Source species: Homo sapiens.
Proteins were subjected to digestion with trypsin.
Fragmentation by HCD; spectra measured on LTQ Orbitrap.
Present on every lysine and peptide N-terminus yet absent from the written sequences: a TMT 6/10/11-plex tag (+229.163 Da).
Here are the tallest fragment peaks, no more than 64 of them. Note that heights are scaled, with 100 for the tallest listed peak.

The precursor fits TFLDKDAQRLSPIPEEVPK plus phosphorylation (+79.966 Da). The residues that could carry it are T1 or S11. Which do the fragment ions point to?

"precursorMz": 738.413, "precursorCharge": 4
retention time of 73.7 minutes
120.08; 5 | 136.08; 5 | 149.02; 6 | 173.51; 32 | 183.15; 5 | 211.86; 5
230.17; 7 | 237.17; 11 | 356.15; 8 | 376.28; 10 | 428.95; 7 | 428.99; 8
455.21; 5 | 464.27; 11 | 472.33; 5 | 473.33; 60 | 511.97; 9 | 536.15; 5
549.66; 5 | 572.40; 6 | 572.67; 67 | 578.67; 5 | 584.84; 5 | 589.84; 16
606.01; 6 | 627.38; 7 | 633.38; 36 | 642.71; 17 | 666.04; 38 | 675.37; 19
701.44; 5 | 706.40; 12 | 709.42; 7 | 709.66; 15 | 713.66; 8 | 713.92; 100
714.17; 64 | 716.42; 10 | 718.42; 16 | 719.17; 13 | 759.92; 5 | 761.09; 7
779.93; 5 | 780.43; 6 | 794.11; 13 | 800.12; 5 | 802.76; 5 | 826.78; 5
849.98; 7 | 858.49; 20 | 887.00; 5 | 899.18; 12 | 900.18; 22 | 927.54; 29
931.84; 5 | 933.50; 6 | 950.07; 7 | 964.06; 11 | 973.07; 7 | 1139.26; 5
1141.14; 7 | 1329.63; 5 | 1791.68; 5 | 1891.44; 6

The answer is S11, corresponding to TFLDKDAQRLS[+79.9663]PIPEEVPK. Localization to S11 is in line with b9^3+ at 511.97, b6^2+ at 589.84 and b4 at 706.40; localization to T1 is not.

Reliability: 0.99
Ion assignments: Imm-F at 120.08 | intact tag at 230.17 | y2^2+ at 237.17 | internal PEE at 356.15 | y1 at 376.28 | internal PEEV at 455.21 | y6^2+ at 464.27 | y2 at 473.33 | b9^3+ at 511.97 | b10^3+ at 549.66 | y3 at 572.40 | b6^2+ at 589.84 | b13^3+ at 675.37 | y4 at 701.44 | b4 at 706.40 | p-H3PO4^4+ at 713.92 | p-H3PO4^4+ isotope at 714.17 | b17^3+ at 826.78 | b11-H3PO4^2+ at 858.49 | y6 at 927.54 | b16-H3PO4^2+ at 1141.14